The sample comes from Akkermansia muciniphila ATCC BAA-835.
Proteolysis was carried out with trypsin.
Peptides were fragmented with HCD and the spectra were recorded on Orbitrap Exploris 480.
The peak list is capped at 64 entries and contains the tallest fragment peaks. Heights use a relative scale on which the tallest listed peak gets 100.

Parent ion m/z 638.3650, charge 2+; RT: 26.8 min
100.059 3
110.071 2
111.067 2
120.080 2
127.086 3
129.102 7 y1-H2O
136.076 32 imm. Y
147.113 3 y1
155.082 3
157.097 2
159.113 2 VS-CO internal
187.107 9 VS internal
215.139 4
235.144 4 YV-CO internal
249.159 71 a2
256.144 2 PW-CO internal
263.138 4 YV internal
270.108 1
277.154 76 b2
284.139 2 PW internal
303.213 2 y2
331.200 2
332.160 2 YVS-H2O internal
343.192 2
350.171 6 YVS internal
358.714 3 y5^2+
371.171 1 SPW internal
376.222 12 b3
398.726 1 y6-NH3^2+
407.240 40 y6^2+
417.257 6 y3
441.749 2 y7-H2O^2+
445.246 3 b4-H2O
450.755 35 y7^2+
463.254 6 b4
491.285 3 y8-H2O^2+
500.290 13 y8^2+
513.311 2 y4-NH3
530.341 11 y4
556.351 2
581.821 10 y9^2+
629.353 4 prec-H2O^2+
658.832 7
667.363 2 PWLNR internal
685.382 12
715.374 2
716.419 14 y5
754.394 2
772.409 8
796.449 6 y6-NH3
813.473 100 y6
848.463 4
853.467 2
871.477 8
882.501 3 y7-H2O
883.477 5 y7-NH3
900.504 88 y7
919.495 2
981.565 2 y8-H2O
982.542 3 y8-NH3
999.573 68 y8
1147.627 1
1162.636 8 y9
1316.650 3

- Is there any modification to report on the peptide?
  Negative.

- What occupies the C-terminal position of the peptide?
  Lysine (K)

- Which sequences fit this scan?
  LYVSPWLNRK [99%]

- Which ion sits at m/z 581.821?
  The identity of the m/z 581.821 peak is y9^2+: the last 9 residues (YVSPWLNRK), charge 2+.